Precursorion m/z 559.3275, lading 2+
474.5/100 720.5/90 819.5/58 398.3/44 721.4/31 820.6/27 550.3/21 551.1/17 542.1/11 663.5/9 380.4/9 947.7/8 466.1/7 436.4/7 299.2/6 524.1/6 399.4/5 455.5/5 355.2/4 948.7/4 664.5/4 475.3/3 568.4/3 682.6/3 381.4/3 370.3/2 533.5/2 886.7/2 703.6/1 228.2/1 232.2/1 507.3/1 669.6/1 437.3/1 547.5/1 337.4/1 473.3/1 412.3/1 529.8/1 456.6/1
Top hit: AVKVGINGFGR - very strong
PTMs: none | Elemental formula: C50H84N16O13 | Theoretical neutral mass: 1116.6404 Da | Error: +0.1 ppm | Backbone bonds with an ion: 8 of 10 | Protein match: Glyceraldehyde-3-phosphate dehydrogenase 1 (gapA, P09124) | Position in protein: 2-12 | Species: Bacillus subtilis | Observed mass: 1116.640 Da
Peak labels: 232.2 (y(2)); 299.2 (b(3)); 370.3 (a(4)); 380.4 (b(4)-H2O); 398.3 (b(4)); 399.4 (b(4) iso1); 436.4 (y(4)); 455.5 (b(5)); 456.6 (b(5) iso1); 474.5 (y(9)(2+)); 524.1 (y(10)(2+)); 550.3 (y(5)); 568.4 (b(6)); 663.5 (y(6)); 682.6 (b(7)); 720.5 (y(7)); 721.4 (y(7) iso1); 819.5 (y(8)); 820.6 (y(8) iso1); 947.7 (y(9)); 948.7 (y(9) iso1)

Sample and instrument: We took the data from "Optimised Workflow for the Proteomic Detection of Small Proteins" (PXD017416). Taxonomy: Bacillus subtilis subsp. subtilis str. 168. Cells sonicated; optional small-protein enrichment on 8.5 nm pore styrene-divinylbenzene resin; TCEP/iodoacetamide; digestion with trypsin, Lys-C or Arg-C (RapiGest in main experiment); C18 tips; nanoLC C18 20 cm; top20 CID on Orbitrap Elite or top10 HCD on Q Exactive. The sample: strain: 168 trp+; material: cells (intracellular proteins); extract: Arg-C digest; method: LTQ Orbitrap Elite, CID. The protease used was trypsin. Fragmentation was done with CID. Expect fragment mass errors of up to 0.5 m/z.